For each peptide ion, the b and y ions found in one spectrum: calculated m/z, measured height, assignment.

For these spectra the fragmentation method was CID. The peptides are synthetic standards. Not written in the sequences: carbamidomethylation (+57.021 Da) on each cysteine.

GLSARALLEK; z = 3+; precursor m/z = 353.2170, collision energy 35
147.11/1 [y1]
171.11/9 [b2]
195.12/1 [y3²⁺]
243.15/1 [b5²⁺]
251.67/1 [y4²⁺]
258.14/1 [b3]
276.16/1 [y2]
278.66/1 [b6²⁺]
287.18/1 [y5²⁺]
335.21/3 [b7²⁺]
365.23/1 [y6²⁺]
389.24/2 [y3]
391.75/1 [b8²⁺]
400.75/2 [y7²⁺]
444.27/100 [y8²⁺]
456.27/1 [b9²⁺]
485.28/1 [b5]
500.81/1 [y9²⁺]
502.32/1 [y4]
556.32/1 [b6]
573.36/1 [y5]
669.40/1 [b7]
729.46/1 [y6]
782.49/1 [b8]
800.50/1 [y7]

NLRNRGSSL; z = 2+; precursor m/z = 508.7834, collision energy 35
219.13/15 [y2]
228.13/11 [b2]
260.15/1 [y5²⁺]
306.17/5 [y3]
317.17/1 [y6²⁺]
327.69/29 [b5²⁺]
356.20/11 [b6²⁺]
363.19/1 [y4]
384.24/10 [b3]
395.22/8 [y7²⁺]
399.72/10 [b7²⁺]
443.24/100 [b8²⁺]
498.28/11 [b4]
519.29/6 [y5]
633.33/31 [y6]
654.38/7 [b5]
789.43/1 [y7]
885.46/1 [b8]

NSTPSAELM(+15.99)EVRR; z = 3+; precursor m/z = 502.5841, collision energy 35
166.11/1 [y2²⁺]
175.12/2 [y1]
202.08/9 [b2]
215.65/1 [y3²⁺]
280.17/1 [y4²⁺]
303.13/4 [b3]
331.22/1 [y2]
353.69/1 [y5²⁺]
400.18/1 [b4]
410.23/2 [y6²⁺]
487.21/3 [b5]
510.27/1 [y8²⁺]
553.78/1 [y9²⁺]
558.25/1 [b6]
559.33/1 [y4]
602.31/100 [y10²⁺]
652.84/33 [y11²⁺]
687.29/2 [b7]
696.35/13 [y12²⁺]
706.37/1 [y5]
800.38/1 [b8]
819.45/1 [y6]
947.41/1 [b9]
948.49/1 [y7]
1203.61/1 [y10]

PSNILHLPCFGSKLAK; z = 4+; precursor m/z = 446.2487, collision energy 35
147.11/6 [y1]
166.12/1 [y3²⁺]
185.09/7 [b2]
218.15/2 [y2]
230.17/4 [y4²⁺]
250.82/7 [y7³⁺]
273.68/2 [y5²⁺]
299.14/5 [b3]
302.19/3 [y6²⁺]
304.17/1 [y8³⁺]
331.68/63 [b6²⁺]
336.52/9 [y9³⁺]
374.21/29 [y10³⁺]
375.73/8 [y7²⁺]
388.23/37 [b7²⁺]
412.22/22 [b4]
419.90/29 [y11³⁺]
455.74/5 [y8²⁺]
457.59/4 [y12³⁺]
459.33/3 [y4]
484.59/4 [b13³⁺]
495.29/20 [y13³⁺]
504.27/100 [y9²⁺]
516.77/19 [b9²⁺]
522.28/7 [b14³⁺]
525.30/17 [b5]
533.30/28 [y14³⁺]
546.36/31 [y5]
560.81/55 [y10²⁺]
562.31/75 [y15³⁺]
590.30/5 [b10²⁺]
603.38/24 [y6]
618.81/2 [b11²⁺]
629.34/38 [y11²⁺]
662.33/33 [b12²⁺]
662.36/33 [b6]
685.88/8 [y12²⁺]
726.38/3 [b13²⁺]
742.43/10 [y13²⁺]
750.45/9 [y7]
775.45/6 [b7]
782.92/1 [b14²⁺]
799.45/1 [y14²⁺]
818.44/1 [b15²⁺]
872.50/1 [b8]
910.48/3 [y8]
1007.53/6 [y9]
1120.62/1 [y10]
1236.62/1 [b11]
1323.65/1 [b12]

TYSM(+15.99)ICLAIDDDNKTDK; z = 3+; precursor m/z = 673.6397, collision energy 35
246.14/1 [y4²⁺]
262.14/1 [y2]
265.12/3 [b2]
303.17/1 [y5²⁺]
352.15/1 [b3]
360.68/1 [y6²⁺]
363.19/1 [y3]
418.19/1 [y7²⁺]
475.71/1 [y8²⁺]
491.28/1 [y4]
499.19/1 [b4]
532.25/2 [y9²⁺]
567.77/1 [y10²⁺]
605.33/1 [y5]
612.27/1 [b5]
624.31/2 [y11²⁺]
704.32/6 [y12²⁺]
720.35/1 [y6]
760.87/7 [y13²⁺]
772.30/1 [b6]
834.38/6 [y14²⁺]
835.38/2 [y7]
877.90/100 [y15²⁺]
879.39/6 [b15²⁺]
885.38/1 [b7]
936.90/1 [b16²⁺]
950.41/3 [y8]
956.42/1 [b8]
959.43/2 [y16²⁺]
1063.49/1 [y9]
1069.51/1 [b9]
1134.53/1 [y10]
1184.53/1 [b10]
1247.61/1 [y11]
1407.64/1 [y12]
1520.73/1 [y13]

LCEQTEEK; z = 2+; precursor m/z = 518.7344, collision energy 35
147.11/1 [y1]
274.12/28 [b2]
276.16/7 [y2]
382.18/1 [y6²⁺]
403.16/7 [b3]
405.20/3 [y3]
462.19/31 [y7²⁺]
506.25/10 [y4]
531.22/3 [b4]
632.27/2 [b5]
634.30/14 [y5]
761.31/5 [b6]
763.35/100 [y6]
890.36/3 [b7]
923.38/15 [y7]

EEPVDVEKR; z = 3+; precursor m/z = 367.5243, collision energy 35
152.11/1 [y2²⁺]
175.12/1 [y1]
216.63/1 [y3²⁺]
259.09/2 [b2]
266.17/3 [y4²⁺]
303.21/1 [y2]
323.68/38 [y5²⁺]
373.21/5 [y6²⁺]
421.74/100 [y7²⁺]
432.26/1 [y3]
455.21/1 [b4]
463.73/1 [b8²⁺]
486.26/1 [y8²⁺]
531.32/1 [y4]
570.24/1 [b5]
646.35/1 [y5]
669.31/1 [b6]
745.42/1 [y6]
798.35/1 [b7]

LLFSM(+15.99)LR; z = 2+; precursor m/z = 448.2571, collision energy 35
175.12/1 [y1]
227.18/29 [b2]
288.20/3 [y2]
335.17/12 [y5²⁺]
374.24/5 [b3]
391.72/2 [y6²⁺]
435.24/2 [y3]
461.28/1 [b4]
522.27/12 [y4]
608.31/2 [b5]
669.34/100 [y5]
721.40/1 [b6]
782.42/2 [y6]

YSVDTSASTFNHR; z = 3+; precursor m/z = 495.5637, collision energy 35
175.12/1 [y1]
251.10/11 [b2]
287.15/1 [y4²⁺]
312.18/1 [y2]
337.67/1 [y5²⁺]
350.17/1 [b3]
381.19/2 [y6²⁺]
416.71/4 [y7²⁺]
426.22/2 [y3]
460.22/4 [y8²⁺]
465.20/2 [b4]
510.75/7 [y9²⁺]
566.25/1 [b5]
568.26/34 [y10²⁺]
573.29/2 [y4]
617.79/100 [y11²⁺]
653.28/4 [b6]
655.79/1 [b12²⁺]
661.31/45 [y12²⁺]
674.34/1 [y5]
724.31/1 [b7]
761.37/2 [y6]
811.35/1 [b8]
832.41/3 [y7]
912.39/1 [b9]
919.44/1 [y8]
1020.49/1 [y9]
1059.46/1 [b10]
1135.51/1 [y10]

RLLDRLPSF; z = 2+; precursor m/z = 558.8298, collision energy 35
166.09/22 [y1]
253.12/9 [y2]
270.19/3 [b2]
310.18/3 [y5²⁺]
327.71/36 [b5²⁺]
350.17/17 [y3]
383.28/9 [b3]
384.25/15 [b6²⁺]
424.24/10 [y7²⁺]
432.77/7 [b7²⁺]
463.26/23 [y4]
476.29/100 [b8²⁺]
498.30/65 [b4]
619.36/59 [y5]
654.40/7 [b5]
734.38/10 [y6]
767.49/3 [b6]
847.47/15 [y7]
864.54/2 [b7]
951.57/25 [b8]
960.55/13 [y8]

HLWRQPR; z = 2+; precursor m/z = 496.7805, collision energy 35
175.12/30 [y1]
251.15/100 [b2]
272.17/34 [y2]
297.17/2 [b4²⁺]
361.20/7 [b5²⁺]
371.71/23 [y5²⁺]
400.23/38 [y3]
428.25/25 [y6²⁺]
437.23/16 [b3]
556.33/13 [y4]
593.33/23 [b4]
721.39/19 [b5]
742.41/38 [y5]
818.44/13 [b6]
855.49/10 [y6]

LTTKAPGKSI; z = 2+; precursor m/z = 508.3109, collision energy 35
215.14/20 [b2]
219.13/30 [y2]
251.16/1 [y5²⁺]
258.16/1 [b5²⁺]
316.19/1 [b3]
347.23/3 [y3]
350.72/3 [y7²⁺]
399.25/12 [b8²⁺]
401.25/43 [y8²⁺]
404.25/4 [y4]
442.76/91 [b9²⁺]
444.28/17 [b4]
451.77/100 [y9²⁺]
501.30/46 [y5]
515.32/27 [b5]
572.34/51 [y6]
612.37/2 [b6]
669.39/5 [b7]
700.44/16 [y7]
797.49/62 [b8]
801.48/58 [y8]
884.52/2 [b9]
902.53/8 [y9]